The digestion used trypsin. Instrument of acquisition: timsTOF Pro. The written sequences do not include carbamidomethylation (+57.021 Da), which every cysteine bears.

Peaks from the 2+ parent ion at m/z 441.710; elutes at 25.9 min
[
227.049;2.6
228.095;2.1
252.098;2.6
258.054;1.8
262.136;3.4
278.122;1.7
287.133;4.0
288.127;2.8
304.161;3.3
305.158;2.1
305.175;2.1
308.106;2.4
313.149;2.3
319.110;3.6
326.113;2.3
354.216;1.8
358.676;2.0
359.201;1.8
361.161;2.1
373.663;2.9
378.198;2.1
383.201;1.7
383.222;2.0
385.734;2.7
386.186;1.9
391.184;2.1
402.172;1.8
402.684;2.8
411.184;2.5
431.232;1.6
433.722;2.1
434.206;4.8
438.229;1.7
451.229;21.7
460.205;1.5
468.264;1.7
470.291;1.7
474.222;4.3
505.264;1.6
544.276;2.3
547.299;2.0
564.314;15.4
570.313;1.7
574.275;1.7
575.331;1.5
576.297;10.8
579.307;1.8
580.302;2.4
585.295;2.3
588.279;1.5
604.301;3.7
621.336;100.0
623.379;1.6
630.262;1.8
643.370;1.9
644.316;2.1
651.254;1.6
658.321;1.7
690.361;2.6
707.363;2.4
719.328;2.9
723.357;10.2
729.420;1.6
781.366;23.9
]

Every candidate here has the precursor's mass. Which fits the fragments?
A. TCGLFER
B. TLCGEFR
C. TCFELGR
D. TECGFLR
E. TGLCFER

Option A.

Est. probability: 99%
Interpreted peaks: y2-17 at 287.133 | y2 at 304.161 | b3 at 319.110 | y6(2+) at 391.184 | y3-17 at 434.206 | y3 at 451.229 | y4 at 564.314 | y5-17 at 604.301 | y5 at 621.336 | y6 at 781.366